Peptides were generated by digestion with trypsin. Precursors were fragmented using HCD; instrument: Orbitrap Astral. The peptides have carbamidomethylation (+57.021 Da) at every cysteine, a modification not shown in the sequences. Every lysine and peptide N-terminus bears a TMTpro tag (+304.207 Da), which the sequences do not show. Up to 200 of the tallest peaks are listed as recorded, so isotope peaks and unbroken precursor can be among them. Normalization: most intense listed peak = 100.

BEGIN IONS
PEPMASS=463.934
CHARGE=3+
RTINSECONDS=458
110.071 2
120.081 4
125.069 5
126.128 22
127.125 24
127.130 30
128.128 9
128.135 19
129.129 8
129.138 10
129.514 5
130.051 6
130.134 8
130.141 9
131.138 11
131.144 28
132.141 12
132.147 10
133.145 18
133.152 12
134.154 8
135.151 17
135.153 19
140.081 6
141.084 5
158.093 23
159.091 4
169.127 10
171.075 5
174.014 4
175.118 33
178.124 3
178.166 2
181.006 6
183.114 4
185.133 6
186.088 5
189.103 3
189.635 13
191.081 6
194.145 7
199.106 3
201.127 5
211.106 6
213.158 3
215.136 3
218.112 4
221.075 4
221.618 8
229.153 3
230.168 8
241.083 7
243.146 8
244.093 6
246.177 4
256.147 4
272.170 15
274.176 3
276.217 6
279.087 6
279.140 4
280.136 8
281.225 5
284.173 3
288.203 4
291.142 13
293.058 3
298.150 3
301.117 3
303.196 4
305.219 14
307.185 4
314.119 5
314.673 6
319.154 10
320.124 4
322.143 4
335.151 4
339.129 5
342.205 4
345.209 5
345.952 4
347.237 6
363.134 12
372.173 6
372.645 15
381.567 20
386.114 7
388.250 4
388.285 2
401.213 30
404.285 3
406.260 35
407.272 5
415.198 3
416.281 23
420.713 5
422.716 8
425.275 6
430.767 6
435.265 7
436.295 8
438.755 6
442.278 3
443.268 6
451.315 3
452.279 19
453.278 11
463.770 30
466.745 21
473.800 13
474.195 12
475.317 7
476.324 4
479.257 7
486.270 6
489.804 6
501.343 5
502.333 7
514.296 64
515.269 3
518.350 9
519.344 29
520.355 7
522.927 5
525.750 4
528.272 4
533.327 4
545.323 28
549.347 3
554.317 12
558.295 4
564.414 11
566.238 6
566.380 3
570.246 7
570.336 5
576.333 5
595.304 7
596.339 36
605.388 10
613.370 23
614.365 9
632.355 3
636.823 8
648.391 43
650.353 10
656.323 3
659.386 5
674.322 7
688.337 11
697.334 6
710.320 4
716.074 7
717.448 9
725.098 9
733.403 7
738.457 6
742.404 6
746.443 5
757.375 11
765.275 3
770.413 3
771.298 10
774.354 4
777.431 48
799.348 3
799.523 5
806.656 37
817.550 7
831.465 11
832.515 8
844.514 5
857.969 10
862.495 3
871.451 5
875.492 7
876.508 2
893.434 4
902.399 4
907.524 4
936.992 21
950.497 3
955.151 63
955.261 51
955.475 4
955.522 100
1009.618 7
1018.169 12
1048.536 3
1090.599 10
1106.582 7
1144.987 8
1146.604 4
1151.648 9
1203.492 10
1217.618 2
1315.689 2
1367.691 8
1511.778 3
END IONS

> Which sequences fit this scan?
TLEEVLEPR
How sure: 99%

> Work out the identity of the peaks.
514.296: y4
777.431: b4
648.391: b3
596.339: y5-NH3
406.260: b1
175.118: y1
401.213: y3
127.130: tag reporter
519.344: b2
131.144: tag reporter
127.125: tag reporter
158.093: y1-NH3
613.370: y5
126.128: tag reporter
135.153: tag reporter
128.135: tag reporter
133.145: tag reporter
135.151: tag reporter
272.170: y2
133.152: tag reporter
132.141: tag reporter
131.138: tag reporter
129.138: tag reporter
132.147: tag reporter
128.128: tag reporter
130.141: tag reporter
130.134: tag reporter
129.129: tag reporter
134.154: tag reporter
742.404: y6
372.173: internal LEE
871.451: y7
307.185: y5^2
876.508: b5

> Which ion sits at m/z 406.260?
m/z 406.260 is b1: the first residue (T), charge 1+.